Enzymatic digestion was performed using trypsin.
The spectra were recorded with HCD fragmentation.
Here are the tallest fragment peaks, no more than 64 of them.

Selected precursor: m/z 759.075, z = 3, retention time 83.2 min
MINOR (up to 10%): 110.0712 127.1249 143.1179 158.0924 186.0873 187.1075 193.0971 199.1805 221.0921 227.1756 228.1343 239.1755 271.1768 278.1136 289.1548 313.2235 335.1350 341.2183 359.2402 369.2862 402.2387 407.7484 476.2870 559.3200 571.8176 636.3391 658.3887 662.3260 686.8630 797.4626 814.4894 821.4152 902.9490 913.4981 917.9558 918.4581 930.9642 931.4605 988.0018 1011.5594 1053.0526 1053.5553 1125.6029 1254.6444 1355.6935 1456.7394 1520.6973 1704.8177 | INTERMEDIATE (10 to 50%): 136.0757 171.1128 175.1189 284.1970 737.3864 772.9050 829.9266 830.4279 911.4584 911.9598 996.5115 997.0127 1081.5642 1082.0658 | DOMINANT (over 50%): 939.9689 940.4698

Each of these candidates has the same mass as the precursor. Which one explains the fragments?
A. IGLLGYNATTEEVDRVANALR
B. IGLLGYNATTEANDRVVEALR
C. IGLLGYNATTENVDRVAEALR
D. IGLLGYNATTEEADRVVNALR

C

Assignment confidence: very high, 99%
Explained peaks: 940.4698: y17++ M+1 | 939.9689: y17++ | 997.0127: y18++ M+1 | 830.4279: y15++ M+1 | 829.9266: y15++ | 996.5115: y18++ | 911.9598: y16++ M+1 | 284.1970: b3 | 175.1189: y1 | 1082.0658: y20++ M+1 | 171.1128: b2 | 911.4584: y16++ | 136.0757: Imm-Y | 772.9050: y14++ | 737.3864: y13++ | 1081.5642: y20++ | 359.2402: y3 | 407.7484: y7++ | 931.4605: y17-NH3++ | 143.1179: a2 | 814.4894: y7 | 571.8176: y10++ | 686.8630: y12++ | 193.0971: internal GY-CO | 658.3887: y6 | 199.1805: internal LL-CO | 1355.6935: y12-NH3 | 821.4152: y15-NH3++ | 1053.5553: y19++ M+1 | 1125.6029: y10-NH3 | 1456.7394: y13-NH3 | 158.0924: y1-NH3 | 559.3200: y5 | 335.1350: internal GYN | 341.2183: internal GLLG | 1254.6444: y11-NH3 | 797.4626: y7-NH3 | 930.9642: y17-H2O++ | 988.0018: y18-NH3++ | 278.1136: internal YN | 636.3391: y11++ | 227.1756: internal LL | 1011.5594: y9-NH3 | 221.0921: internal GY | 902.9490: y16-NH3++ | 271.1768: y2-NH3 | 1053.0526: y19++ | 186.0873: internal NA